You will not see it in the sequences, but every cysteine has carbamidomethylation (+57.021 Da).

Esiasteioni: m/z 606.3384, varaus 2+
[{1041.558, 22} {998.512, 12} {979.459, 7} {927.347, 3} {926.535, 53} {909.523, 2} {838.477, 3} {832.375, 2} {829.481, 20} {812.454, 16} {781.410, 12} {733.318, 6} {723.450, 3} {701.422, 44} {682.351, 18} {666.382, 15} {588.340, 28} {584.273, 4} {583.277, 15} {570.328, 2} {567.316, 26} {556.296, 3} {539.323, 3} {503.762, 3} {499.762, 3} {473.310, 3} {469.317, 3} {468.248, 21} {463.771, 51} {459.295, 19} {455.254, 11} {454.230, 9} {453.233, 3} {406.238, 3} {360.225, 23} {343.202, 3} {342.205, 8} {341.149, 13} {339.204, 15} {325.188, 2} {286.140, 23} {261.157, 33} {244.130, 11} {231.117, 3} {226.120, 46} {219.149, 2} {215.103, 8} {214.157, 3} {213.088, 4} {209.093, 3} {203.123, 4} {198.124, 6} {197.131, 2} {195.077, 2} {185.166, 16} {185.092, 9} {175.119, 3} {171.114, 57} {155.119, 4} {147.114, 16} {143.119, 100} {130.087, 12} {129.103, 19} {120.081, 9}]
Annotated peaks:
147.11 → y1 +K
261.16 → y2 +N
360.23 → y3 +V
459.30 → y4 +V
588.34 → y5 +E
701.42 → y6 +L
829.48 → y7 +Q
926.54 → y8 +P
463.77 → y8++
1041.56 → y9 +D
171.11 → b2 +AV
286.14 → b3 +D
129.10 → y1-H2O
130.09 → y1-NH3
244.13 → y2-NH3
343.20 → y3-NH3
570.33 → y5-H2O
812.45 → y7-NH3
406.24 → y7-H2O++
455.25 → y8-NH3++
143.12 → a2
185.09 → int(DP-CO)
198.12 → int(PQ-CO)
213.09 → int(DP)
215.10 → int(VD)
226.12 → int(PQ)
339.20 → int(PQL)
341.15 → int(DPQ)
342.21 → int(LEV)
454.23 → int(DPQL)
468.25 → int(PQLE)
567.32 → int(PQLEV)
666.38 → int(PQLEVV)
Best match: AVDPQLEVVNK
Est. probability: 99%
Alternatives: -
PTMs: none
Chemical formula: C53H90N14O18
Calculated monoisotopic mass: 1210.6558 Da
Precursor mass error: +5.4 ppm
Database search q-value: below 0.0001
Residues the ladder does not order: A1-V2

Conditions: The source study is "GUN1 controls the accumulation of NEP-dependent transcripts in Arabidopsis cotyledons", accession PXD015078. organism=Arabidopsis thaliana. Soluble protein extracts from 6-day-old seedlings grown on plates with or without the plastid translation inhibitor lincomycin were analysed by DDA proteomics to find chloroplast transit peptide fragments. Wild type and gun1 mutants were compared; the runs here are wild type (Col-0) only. Sample conditions: strain: Col-0; genotype: wild type; material: seedlings (cotyledons); treatment: none (no lincomycin); time: 6 days after sowing; extract: soluble protein fraction. Digestion of the proteins employed trypsin. The instrument was Q Exactive.